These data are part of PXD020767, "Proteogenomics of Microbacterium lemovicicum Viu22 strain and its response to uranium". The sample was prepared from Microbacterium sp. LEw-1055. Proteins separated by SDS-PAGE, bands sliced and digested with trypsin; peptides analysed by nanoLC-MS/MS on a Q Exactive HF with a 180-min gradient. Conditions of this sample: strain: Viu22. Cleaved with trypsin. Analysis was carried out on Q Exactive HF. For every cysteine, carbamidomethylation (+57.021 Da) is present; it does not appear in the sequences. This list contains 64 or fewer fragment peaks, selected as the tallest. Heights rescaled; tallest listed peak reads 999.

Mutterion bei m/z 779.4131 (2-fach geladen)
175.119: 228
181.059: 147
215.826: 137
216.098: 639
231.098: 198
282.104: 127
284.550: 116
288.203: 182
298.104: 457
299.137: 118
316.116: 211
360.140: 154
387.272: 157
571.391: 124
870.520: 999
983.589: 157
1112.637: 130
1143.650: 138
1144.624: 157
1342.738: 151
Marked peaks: 175.119: y1; 288.203: y2; 387.272: y3; 571.391: y5; 870.520: y8; 983.589: y9; 1112.637: y10; 1342.738: y12; 216.098: b2; 299.137: b3-H2O; 231.098: int. TE; 360.140: int. TEE
Candidate: SQTEELGQNALVIR (confidence 0.99)
Precursor error: -2.7 ppm
Share of listed intensity explained: 68%
Bonds covered: 8 of 13
Order taken from the database: S1-Q2, T3-E4, G7-N9, A10-L11